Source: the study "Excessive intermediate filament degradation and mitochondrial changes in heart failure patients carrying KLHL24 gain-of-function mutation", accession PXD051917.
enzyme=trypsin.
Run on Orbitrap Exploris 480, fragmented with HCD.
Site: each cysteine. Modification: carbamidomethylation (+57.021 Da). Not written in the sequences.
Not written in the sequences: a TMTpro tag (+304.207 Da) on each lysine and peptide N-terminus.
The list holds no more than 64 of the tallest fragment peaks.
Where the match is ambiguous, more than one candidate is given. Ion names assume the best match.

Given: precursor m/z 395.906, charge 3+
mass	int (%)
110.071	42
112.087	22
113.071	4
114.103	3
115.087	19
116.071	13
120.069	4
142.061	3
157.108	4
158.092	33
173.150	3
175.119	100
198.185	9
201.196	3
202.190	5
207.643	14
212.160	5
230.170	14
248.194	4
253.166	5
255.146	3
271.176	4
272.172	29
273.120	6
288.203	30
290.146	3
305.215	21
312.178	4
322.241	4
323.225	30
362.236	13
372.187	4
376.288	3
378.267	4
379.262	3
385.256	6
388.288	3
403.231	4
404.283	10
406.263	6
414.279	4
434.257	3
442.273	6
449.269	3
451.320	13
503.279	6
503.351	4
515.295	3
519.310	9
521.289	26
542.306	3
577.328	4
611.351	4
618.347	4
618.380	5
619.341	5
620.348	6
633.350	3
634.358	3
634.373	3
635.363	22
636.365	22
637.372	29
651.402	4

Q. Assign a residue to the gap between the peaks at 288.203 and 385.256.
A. The spacing of 97.053 matches proline (P), whose residue mass is 97.053.

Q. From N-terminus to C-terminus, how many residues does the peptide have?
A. Number of residues: 7.

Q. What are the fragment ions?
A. 175.119 (y1) | 288.203 (y2) | 385.256 (y3) | 611.351 (y5) | 157.108 (y1-18) | 158.092 (y1-17) | 271.176 (y2-17) | 112.087 (Imm-R-17) | 305.215 (whole tag)

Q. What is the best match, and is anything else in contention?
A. RNPEPLR
Confidence: 0.95

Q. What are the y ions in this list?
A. y1, y2, y3 and y5.

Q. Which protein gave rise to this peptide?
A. NADH dehydrogenase [ubiquinone] 1 subunit C2 (NDUFC2, O95298), residues 5 to 11; number of other genes with the same peptide: 1.

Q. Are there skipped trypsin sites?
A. 1: after R1.